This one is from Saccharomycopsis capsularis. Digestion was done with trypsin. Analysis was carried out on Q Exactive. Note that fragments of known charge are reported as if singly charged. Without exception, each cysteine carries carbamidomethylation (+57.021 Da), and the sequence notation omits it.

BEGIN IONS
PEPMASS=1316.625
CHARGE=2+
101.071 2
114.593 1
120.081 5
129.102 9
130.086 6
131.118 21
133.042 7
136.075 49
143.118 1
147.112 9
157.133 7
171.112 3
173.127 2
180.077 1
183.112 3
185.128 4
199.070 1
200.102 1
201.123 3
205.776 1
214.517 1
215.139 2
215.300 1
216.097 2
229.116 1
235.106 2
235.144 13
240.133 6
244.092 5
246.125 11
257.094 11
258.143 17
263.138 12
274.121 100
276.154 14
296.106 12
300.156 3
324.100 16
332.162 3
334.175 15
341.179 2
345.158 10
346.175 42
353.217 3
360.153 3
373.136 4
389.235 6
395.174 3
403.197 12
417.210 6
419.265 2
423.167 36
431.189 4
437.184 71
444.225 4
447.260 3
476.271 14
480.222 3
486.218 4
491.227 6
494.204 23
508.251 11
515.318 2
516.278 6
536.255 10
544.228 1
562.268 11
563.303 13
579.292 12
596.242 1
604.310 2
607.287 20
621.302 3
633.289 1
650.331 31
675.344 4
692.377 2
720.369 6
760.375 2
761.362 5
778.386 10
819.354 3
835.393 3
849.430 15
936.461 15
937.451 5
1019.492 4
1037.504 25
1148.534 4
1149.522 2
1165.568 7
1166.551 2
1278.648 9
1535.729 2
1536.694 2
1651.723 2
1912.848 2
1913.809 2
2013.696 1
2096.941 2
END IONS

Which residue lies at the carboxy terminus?
Lysine, written K.

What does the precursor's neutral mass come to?
The expression (m/z − 1.00728) × 2 evaluates to 2631.235 Da.

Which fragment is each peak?
| m/z | ion |
|---|---|
| 147.112 | y1 +K |
| 276.154 | y2 +E |
| 389.235 | y3 +I |
| 476.271 | y4 +S |
| 563.303 | y5 +S |
| 650.331 | y6 +S |
| 778.386 | y7 +Q |
| 849.430 | y8 +A |
| 936.461 | y9 +S |
| 1037.504 | y10 +T |
| 1165.568 | y11 +Q |
| 1278.648 | y12 +L |
| 1535.729 | y14 +QE |
| 1912.848 | y17 +DFD |
| 274.121 | b2 +LC |
| 437.184 | b3 +Y |
| 536.255 | b4 +V |
| 607.287 | b5 +A |
| 720.369 | b6 +L |
| 835.393 | b7 +D |
| 129.102 | y1-H2O |
| 130.086 | y1-NH3 |
| 258.143 | y2-H2O |
| 760.375 | y7-H2O |
| 761.362 | y7-NH3 |
| 1019.492 | y10-H2O |
| 1148.534 | y11-NH3 |
| 246.125 | a2 |
| 579.292 | a5 |
| 692.377 | a6 |
| 143.118 | int(VA-CO) |
| 157.133 | int(AL-CO) |
| 171.112 | int(VA) |
| 173.127 | int(SI-CO) |
| 183.112 | int(SI-H2O) |
| 185.128 | int(AL) |
| 200.102 | int(AQ) |
| 201.123 | int(SI) |
| 216.097 | int(QS) |
| 229.116 | int(LD) |
| 235.144 | int(YV-CO) |
| 244.092 | int(DQ) |
| 263.138 | int(YV) |
| 296.106 | int(CY-CO) |
| 300.156 | int(ALD) |
| 324.100 | int(CY) |
| 334.175 | int(YVA) |
| 373.136 | int(DQE) |
| 423.167 | int(CYV) |
| 447.260 | int(YVAL) |
| 486.218 | int(DQEL) |
| 494.204 | int(CYVA) |
| 101.071 | Q immonium |
| 120.081 | F immonium |
| 133.042 | C(cam) immonium |
| 136.075 | Y immonium |

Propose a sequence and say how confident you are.
  LCYVALDFDQELQTSAQSSSIEK: almost certain

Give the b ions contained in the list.
b2, b3, b4, b5, b6 and b7.

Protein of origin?
Actin (act1, Q9P3W8), residues 184 to 206.

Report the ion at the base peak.
It is b2 at m/z 274.121: the first 2 residues (LC), charge 1+.